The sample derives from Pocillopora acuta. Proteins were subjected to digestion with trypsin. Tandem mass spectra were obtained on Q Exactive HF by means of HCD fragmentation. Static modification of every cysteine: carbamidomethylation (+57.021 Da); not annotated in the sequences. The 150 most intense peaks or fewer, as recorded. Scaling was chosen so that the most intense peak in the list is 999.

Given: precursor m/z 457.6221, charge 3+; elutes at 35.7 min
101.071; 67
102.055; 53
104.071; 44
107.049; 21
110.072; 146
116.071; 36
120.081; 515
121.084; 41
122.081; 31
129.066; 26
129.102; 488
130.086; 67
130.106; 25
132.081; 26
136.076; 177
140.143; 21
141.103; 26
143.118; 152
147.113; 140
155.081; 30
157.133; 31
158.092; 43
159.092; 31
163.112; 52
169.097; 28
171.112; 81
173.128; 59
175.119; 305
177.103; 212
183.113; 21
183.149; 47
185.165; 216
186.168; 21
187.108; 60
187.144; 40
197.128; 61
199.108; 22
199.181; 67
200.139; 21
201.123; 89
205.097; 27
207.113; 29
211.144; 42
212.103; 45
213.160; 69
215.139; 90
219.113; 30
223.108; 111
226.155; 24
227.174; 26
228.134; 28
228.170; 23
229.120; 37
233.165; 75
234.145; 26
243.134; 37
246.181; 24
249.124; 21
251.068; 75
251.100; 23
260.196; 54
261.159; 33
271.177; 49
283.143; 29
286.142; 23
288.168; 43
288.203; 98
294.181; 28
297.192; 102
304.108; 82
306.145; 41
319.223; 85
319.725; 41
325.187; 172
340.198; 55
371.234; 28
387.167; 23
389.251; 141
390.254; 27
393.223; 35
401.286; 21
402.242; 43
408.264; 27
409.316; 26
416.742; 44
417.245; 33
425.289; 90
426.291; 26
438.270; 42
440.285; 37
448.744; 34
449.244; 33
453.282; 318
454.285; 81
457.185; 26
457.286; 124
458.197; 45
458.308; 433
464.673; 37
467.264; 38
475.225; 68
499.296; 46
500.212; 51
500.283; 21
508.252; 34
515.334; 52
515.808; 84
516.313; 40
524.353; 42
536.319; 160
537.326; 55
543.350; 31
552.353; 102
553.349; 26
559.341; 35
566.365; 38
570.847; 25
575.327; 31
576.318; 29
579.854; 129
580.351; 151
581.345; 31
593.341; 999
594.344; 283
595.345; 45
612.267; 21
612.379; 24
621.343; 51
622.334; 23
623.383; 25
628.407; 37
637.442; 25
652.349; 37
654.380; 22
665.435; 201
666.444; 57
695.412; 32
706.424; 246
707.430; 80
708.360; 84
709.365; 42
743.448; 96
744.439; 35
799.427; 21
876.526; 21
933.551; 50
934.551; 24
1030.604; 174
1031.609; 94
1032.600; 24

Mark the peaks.
175.119 is y1 +R, 288.203 is y2 +L, 389.251 is y3 +T, 536.319 is y4 +F, 593.341 is y5 +G, 706.424 is y6 +I, 876.526 is y8 +GI, 933.551 is y9 +G, 1030.604 is y10 +P, 515.808 is y10^2, 579.854 is y11^2 +K, 213.160 is b2 +IV, 552.353 is b6, 665.435 is b7 +I, 158.092 is y1-17, 271.177 is y2-17, 575.327 is y5-18, 576.318 is y5-17, 288.168 is y5-18^2, 570.847 is y11-18^2, 211.144 is b4-17^2, 185.165 is a2, 524.353 is a6, 637.442 is a7, 143.118 is GI-28 internal, 155.081 is PG internal, 171.112 is GI internal, 177.103 is GF-28 internal, 187.144 is TL-28 internal, 197.128 is TL-18 internal, 199.181 is II-28 internal, 205.097 is GF internal, 212.103 is PGG internal, 215.139 is TL internal, 226.155 is KP internal, 227.174 is II internal, 228.134 is GGI internal, 228.170 is VK internal, 249.124 is FT internal, 306.145 is GFT internal, 325.187 is PGGI internal, 340.198 is KPGG internal, 438.270 is PGGII internal, 120.081 is immonium F, 121.084 is immonium F isotope, 186.168 is a2 isotope, 390.254 is y3 isotope, 516.313 is y10^2 isotope, 537.326 is y4 isotope, 580.351 is y11^2 isotope, 594.344 is y5 isotope, 595.345 is y5 2nd isotope, 666.444 is b7 isotope, 707.430 is y6 isotope, 934.551 is y9 isotope, 1031.609 is y10 isotope

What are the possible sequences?
IVKPGGIIGFTLR
Reliability: 0.99

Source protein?
Methyltransferase type 11 domain-containing protein (pdam_00013541, A0A3M6TCW3, Pocillopora damicornis), residues 160 to 172; it is shared, with other genes numbering 1.